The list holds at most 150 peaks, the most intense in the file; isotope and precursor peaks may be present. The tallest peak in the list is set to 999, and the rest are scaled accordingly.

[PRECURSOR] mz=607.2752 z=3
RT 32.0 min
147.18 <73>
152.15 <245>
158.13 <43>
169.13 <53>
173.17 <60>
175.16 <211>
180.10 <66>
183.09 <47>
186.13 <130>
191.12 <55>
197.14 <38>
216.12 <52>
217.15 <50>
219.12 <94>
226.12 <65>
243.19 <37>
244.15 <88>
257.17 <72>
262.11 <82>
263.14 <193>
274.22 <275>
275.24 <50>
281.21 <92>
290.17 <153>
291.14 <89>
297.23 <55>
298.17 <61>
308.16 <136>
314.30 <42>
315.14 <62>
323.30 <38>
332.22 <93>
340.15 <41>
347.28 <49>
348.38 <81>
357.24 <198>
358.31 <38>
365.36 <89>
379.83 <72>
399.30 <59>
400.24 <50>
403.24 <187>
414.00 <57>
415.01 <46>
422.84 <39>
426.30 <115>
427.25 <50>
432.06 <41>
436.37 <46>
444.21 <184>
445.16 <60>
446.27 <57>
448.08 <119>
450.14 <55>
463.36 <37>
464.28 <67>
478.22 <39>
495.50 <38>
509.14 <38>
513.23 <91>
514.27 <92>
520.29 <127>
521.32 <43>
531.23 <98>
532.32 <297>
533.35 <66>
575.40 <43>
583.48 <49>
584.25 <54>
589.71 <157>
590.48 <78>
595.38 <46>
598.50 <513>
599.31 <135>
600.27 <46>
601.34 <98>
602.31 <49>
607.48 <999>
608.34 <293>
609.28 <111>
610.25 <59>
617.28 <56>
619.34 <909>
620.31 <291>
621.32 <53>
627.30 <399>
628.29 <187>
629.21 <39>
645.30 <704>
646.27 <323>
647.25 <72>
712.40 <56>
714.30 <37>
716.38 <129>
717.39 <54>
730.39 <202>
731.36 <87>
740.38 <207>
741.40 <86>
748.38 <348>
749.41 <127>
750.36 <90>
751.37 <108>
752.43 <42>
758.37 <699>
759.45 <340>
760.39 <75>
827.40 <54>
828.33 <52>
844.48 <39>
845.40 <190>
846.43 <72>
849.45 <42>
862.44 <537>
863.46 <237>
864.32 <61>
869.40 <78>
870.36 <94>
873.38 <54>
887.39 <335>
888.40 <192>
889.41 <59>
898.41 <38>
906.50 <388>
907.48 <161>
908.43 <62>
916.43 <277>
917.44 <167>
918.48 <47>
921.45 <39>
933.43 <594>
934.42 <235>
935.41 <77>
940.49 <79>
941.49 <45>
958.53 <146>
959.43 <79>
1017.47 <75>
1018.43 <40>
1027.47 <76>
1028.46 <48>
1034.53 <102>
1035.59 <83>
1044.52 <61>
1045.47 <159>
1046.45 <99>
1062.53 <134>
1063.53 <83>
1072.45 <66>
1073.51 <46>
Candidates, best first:
1. (+42.01)-THYSNIEANESEEVR	fairly high, 85%
2. none of these	very low, 15%
Elemental formula: C75H114N22O31; Calculated mass: 1818.8020 Da; Mass error: +1.0 ppm; Explained intensity: 47%; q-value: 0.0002; Source protein: Calpain small subunit 1 (CAPNS1, P04632); Residues: 85-99; Organism: Homo sapiens; Measured neutral mass: 1818.804 Da; Residues the ladder does not order: T1-H2, Y3-S4, N5-I6
Fragment annotation:
y1-NH3 158.13
y1 175.16
b2-H2O 263.14
y2 274.22
b2 281.21
y3 403.24
b3 or b7^2 444.21
b4-H2O 513.23
y4-H2O or b4-NH3 514.27
b4 531.23
y4 532.32
y4 iso1 533.35
y5 619.34
y5 iso1 620.31
b5-H2O 627.30
b5 or y11^2 645.30
y6-H2O or a6 730.39
b6-H2O 740.38
y6 748.38
y6 iso1 749.41
b6 758.37
b6 iso1 759.45
y7-NH3 845.40
y7-NH3 iso1 846.43
y7 862.44
y7 iso1 863.46
b7-H2O 869.40
b7 887.39
b7 iso1 888.40
y8 933.43
y8 iso1 934.42
b8-H2O 940.49
b8-H2O iso1 941.49
b8 958.53
b8 iso1 959.43
y9 1062.53
y9 iso1 1063.53
b9 1072.45
b9 iso1 1073.51

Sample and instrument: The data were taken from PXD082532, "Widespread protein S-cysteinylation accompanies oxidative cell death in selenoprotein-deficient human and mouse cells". The study covers Homo sapiens and Mus musculus. Conditions of this sample: extract: in-gel tryptic digest. Cleavage enzyme: trypsin. Mass spectrometer Orbitrap Fusion Lumos, fragmentation HCD. Fragment m/z values are accurate only to about 0.5.